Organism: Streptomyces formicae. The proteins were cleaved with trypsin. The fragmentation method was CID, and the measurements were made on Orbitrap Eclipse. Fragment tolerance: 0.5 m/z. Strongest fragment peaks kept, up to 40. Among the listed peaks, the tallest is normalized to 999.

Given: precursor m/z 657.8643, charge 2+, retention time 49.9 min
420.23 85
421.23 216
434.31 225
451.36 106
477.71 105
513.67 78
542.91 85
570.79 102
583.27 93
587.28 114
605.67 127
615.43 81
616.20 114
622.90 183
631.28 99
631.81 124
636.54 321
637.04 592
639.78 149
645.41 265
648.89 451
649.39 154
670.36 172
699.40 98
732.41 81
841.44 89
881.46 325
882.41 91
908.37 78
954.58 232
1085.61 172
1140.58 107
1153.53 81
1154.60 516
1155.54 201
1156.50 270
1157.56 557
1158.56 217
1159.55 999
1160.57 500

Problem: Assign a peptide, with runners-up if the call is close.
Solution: [+304.2071]-EHQAALWR
Probability: 90%

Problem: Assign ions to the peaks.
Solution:
- 434.31: b1
- 616.20: y5
- 648.89: prec-H2O^2
- 699.40: b3
- 841.44: b5
- 881.46: y7
- 882.41: y7 13C
- 954.58: b6
- 1140.58: b7

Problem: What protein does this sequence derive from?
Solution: Dihydropyrimidinase (hydA, A0ABY3WJQ4), residues 303 to 310; number of other genes with the same peptide: 1.